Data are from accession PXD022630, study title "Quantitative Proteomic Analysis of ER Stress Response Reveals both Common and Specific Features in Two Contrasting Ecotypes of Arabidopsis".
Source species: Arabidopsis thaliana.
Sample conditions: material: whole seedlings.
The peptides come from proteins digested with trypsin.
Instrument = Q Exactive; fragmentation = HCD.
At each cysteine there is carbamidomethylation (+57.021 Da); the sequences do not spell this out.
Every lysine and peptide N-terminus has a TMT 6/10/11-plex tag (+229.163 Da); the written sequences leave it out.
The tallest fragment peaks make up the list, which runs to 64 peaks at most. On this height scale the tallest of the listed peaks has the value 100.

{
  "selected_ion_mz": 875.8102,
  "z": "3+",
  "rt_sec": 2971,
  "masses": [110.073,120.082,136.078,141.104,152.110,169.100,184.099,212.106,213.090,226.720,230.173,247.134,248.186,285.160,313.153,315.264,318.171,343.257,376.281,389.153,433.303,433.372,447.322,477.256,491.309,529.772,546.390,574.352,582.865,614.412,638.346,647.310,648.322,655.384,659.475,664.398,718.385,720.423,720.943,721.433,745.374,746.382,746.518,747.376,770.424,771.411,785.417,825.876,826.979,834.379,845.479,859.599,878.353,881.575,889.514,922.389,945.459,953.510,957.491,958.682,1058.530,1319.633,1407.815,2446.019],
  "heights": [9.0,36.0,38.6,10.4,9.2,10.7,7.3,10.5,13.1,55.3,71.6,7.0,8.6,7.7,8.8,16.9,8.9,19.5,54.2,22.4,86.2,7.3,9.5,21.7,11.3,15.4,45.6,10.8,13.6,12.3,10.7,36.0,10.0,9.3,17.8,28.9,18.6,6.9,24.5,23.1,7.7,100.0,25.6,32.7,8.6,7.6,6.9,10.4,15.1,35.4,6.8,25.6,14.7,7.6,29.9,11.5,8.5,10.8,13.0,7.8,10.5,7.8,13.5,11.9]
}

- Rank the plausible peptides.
  EAGCVPNTCTYNAVLSLLGK (0.99)

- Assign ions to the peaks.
  y1 (376.281); y2 (433.303); y3 (546.390); y4 (659.475); y5 (746.518); y6 (859.599); y7 (958.682); b4 (647.310); b5 (746.382); b7 (957.491); b8 (1058.530); b10 (1319.633); a5 (718.385); int NAV (285.160); int PNT (313.153); Imm-Y (136.078); tag ion (230.173); b4 13C (648.322); b5 13C (747.376)

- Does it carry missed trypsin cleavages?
  No missed cleavages.

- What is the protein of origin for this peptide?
  Pentatricopeptide repeat-containing protein At2g18940, chloroplastic (At2g18940, O64624), residues 414 to 433 (not unique: other genes encoding it, 2).

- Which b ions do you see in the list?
  b4, b5, b7, b8 and b10.

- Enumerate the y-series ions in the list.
  y1, y2, y3, y4, y5, y6 and y7.